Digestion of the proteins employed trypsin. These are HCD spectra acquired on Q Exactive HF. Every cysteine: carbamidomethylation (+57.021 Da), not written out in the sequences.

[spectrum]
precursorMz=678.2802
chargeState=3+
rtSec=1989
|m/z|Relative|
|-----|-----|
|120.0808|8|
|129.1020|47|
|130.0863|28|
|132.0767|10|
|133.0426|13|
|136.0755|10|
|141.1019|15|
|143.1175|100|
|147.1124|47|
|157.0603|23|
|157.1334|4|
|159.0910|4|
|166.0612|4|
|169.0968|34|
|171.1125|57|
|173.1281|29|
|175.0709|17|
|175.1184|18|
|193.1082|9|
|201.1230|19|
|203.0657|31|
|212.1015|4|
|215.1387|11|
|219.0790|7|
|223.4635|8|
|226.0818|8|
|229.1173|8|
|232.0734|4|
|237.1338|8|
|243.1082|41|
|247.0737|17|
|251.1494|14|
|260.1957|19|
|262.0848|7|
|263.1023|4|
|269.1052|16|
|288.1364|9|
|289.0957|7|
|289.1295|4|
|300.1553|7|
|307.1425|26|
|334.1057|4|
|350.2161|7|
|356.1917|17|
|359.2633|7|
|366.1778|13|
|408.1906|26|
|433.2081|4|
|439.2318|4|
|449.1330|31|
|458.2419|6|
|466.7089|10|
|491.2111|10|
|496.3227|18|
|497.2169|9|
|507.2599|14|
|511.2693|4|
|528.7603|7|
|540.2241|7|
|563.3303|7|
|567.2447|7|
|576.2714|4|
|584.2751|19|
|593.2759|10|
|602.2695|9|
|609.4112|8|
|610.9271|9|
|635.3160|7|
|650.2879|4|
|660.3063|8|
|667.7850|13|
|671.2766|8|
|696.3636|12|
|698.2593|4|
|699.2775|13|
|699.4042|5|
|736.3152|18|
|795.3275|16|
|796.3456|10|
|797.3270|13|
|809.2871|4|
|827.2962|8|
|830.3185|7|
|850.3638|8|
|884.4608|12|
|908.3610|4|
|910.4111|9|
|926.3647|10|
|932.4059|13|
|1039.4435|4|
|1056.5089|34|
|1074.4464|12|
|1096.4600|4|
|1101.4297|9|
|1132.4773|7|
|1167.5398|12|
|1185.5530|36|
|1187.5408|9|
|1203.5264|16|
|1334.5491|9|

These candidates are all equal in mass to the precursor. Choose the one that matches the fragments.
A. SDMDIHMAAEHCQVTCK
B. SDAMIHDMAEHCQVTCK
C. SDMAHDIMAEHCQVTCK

A = SDMDIHMAAEHCQVTCK.

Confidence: near certain
Annotated peaks: 147.11 is y1; 307.14 is y2; 408.19 is y3; 507.26 is y4; 635.32 is y5; 932.41 is y7; 466.71 is y7²⁺; 1132.48 is y9; 1203.53 is y10; 602.27 is y10²⁺; 1334.55 is y11; 667.79 is y11²⁺; 736.32 is y12²⁺; 850.36 is y14²⁺; 567.24 is y14³⁺; 610.93 is y15³⁺; 203.07 is b2; 334.11 is b3; 449.13 is b4; 699.28 is b6; 830.32 is b7; 1101.43 is b10; 129.10 is y1-H2O; 130.09 is y1-NH3; 175.07 is a2; 671.28 is a6; 366.18 is internal DIH; 497.22 is internal MDIH; 133.04 is imm(C(cam))